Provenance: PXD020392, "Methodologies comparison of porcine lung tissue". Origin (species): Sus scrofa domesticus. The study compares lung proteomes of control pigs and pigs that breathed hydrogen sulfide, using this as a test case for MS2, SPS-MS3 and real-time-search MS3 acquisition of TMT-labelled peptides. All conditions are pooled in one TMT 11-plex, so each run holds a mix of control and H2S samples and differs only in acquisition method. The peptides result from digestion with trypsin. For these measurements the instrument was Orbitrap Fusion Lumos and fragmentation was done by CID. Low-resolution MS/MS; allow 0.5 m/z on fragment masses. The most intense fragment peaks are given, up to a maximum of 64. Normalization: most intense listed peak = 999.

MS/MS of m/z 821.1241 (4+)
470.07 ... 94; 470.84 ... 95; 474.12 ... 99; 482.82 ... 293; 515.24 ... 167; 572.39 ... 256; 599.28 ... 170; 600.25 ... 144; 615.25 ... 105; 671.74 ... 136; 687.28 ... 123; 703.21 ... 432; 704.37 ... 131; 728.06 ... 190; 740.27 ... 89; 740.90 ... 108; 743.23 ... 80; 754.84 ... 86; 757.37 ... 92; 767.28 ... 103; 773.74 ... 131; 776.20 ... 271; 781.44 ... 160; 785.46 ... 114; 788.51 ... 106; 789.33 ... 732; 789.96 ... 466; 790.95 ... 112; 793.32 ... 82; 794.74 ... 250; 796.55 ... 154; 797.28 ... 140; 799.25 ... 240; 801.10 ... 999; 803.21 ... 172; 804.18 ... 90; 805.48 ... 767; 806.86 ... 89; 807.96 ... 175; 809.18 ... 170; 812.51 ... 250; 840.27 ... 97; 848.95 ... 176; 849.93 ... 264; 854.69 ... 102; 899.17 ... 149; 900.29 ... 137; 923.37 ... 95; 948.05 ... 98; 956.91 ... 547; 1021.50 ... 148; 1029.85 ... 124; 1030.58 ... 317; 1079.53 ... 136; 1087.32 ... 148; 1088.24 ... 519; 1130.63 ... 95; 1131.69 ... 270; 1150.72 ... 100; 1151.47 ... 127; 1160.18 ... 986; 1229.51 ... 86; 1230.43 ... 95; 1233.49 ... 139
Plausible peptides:
  [TMT6plex]-VGEGMNM[Oxidation]GSDFDVFAHITNNTAEEHTGR (likely)
  [TMT6plex]-VGEGM[Oxidation]NMGSDFDVFAHITNNTAEEHTGR (unlikely)
The site of the modification is ambiguous.
Protein match: Protein-glutamine gamma-glutamyltransferase 2 (TGM2, A0A0B8RZZ6)
Residues: 479-506
Protein's organism: Sus scrofa
Observed mass: 3280.467 Da
Labelled peaks for the leading candidate:
  470.07 y4
  515.24 b3
  572.39 b4
  599.28 y5
  703.21 b5
  704.37 b5 isotope
  728.06 y6
  799.25 y7
  899.17 y16++
  956.91 y17++
  1029.85 y18++
  1087.32 y19++
  1229.51 y11